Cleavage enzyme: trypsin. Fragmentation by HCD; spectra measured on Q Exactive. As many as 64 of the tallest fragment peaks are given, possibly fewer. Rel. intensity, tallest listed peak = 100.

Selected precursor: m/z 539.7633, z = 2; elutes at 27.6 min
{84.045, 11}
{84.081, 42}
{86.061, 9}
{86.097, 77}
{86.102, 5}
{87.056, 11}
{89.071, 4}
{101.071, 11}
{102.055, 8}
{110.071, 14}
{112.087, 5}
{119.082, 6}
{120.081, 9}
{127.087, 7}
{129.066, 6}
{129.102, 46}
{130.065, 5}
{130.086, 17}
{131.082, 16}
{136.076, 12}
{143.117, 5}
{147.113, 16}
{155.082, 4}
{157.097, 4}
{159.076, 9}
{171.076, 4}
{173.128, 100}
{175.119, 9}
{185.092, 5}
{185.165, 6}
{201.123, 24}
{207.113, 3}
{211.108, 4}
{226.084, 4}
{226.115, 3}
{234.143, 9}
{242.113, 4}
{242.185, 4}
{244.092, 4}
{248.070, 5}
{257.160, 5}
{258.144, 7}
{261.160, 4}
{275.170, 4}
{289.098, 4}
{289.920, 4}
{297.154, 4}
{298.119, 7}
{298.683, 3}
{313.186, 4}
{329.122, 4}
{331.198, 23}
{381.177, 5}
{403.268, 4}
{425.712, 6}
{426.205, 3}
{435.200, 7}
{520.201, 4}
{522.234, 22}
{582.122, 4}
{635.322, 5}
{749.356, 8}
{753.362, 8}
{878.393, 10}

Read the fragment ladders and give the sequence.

Taking the precursor at m/z 539.7633 with its charge of 2+, we get a neutral mass of 1077.512 Da.

The y ladder begins at 19.018 (water plus a proton) and is read from the C-terminus:
y1 147.113: +128.095 = K
y2 275.170: +128.057 = Q
y3 435.200: +160.030 = C(+57.02)
y4 522.234: +87.034 = S
y5 635.322: +113.088 = L/I
y6 749.356: +114.034 = N
y7 878.393: +129.037 = E
From the end of the y ladder to the whole peptide (MH+): 200.13 = a gap, perhaps L/I + S, or T + V

These steps get as far as <200.13>ENLSC(+57.02)QK, leaving the gaps open. L is written for L/I.

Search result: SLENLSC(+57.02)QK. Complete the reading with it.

SL weighs 200.116, for the gap of 200.13.
Calculated mass 1077.512 Da; observed 1077.512 Da.

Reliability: almost certain
Fragment ions: a2 173.128, immonium L/I 86.097, y1-H2O 129.102, immonium K-NH3 84.081, b2 201.123, y4 522.234, y1-NH3 130.086, y1 147.113, immonium N 87.056, immonium Q 101.071, immonium E-H2O 84.045, y7 878.393, immonium E 102.055, y6 749.356, y2-NH3 258.144, y3 435.200, y5 635.322, y2-H2O 257.160, int. SC(+57.02) 248.070, int. EN 244.092, y2 275.170, int. C(+57.02)Q 289.098, b4-H2O 426.205